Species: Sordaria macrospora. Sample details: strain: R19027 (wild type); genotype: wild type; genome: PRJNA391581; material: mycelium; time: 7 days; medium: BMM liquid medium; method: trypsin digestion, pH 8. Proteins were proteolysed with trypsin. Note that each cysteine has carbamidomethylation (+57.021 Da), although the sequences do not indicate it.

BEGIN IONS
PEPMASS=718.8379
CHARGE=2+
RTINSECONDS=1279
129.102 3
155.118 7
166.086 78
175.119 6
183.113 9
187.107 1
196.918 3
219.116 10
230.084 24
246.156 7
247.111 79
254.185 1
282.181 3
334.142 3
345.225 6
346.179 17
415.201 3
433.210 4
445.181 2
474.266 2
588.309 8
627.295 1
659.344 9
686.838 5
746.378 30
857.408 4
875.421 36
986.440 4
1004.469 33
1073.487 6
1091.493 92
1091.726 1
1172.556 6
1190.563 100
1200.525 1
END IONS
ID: VM(ox)VSEESANEVAR
Confidence: very high
PTMs: oxidation on M2
Precursor error: -0.0 ppm
Backbone bonds with an ion: 11 of 12
Protein's organism: Sordaria macrospora
Precursor neutral mass: 1435.661 Da
Specificity: one end was not made by the enzyme
Fragment assignments:
175.119  y1
183.113  b2-CH4SO
187.107  int(VS)
219.116  a2
246.156  y2
247.111  b2
282.181  b3-CH4SO
334.142  int(M(ox)VS)
345.225  y3
346.179  b3
415.201  b4-H2O
433.210  b4
474.266  y4
588.309  y5
627.295  b6-CH4SO
659.344  y6
686.838  p-CH4SO++
746.378  y7
857.408  y8-H2O
875.421  y8
1004.469  y9
1073.487  y10-H2O
1091.493  y10
1172.556  y11-H2O
1190.563  y11